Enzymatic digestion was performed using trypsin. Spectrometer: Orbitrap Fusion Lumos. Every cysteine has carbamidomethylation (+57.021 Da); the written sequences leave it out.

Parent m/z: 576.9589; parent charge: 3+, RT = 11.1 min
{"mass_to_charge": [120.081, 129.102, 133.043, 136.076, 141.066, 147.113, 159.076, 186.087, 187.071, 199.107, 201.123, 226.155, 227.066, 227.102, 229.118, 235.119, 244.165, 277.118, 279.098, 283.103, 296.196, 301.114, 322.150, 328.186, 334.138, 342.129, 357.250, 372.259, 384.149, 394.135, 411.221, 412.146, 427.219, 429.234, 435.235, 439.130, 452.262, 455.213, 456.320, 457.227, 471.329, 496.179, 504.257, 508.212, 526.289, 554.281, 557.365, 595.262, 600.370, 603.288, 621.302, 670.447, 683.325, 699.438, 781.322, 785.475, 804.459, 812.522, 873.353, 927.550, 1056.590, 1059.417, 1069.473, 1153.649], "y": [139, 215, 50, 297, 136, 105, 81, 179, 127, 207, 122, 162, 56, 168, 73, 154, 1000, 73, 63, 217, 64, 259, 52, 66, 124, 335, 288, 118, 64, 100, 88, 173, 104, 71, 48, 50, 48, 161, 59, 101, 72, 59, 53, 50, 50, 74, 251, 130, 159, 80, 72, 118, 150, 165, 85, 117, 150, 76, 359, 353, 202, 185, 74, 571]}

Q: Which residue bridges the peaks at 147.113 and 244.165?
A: Taking the difference yields 97.052, in agreement with proline (P), residue mass 97.053.

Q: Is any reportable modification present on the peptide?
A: None.

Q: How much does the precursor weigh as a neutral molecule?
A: 1727.855 Da, calculated as (m/z − 1.00728) × 3.

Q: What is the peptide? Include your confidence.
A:
1. ADPHSLCYDITVIPK: 0.99

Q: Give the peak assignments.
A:
129.102  y1-18
133.043  Imm-C(cam)
136.076  Imm-Y
147.113  y1
159.076  a2
187.071  b2
226.155  y2-18
244.165  y2
322.150  int. PHS
357.250  y3
429.234  int. DITV
435.235  int. PHSL
439.130  int. CYD
456.320  y4
508.212  b5
557.365  y5
595.262  int. PHSLC
603.288  b6-18
621.302  b6
670.447  y6
781.322  b7
785.475  y7
1059.417  b9

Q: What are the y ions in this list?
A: y1, y2, y3, y4, y5, y6 and y7.

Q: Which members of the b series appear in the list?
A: b2, b5, b6, b7 and b9.

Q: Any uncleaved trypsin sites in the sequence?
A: None were missed.

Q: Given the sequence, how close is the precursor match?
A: Calculation gives m/z 576.9590, hence an error of -0.2 ppm.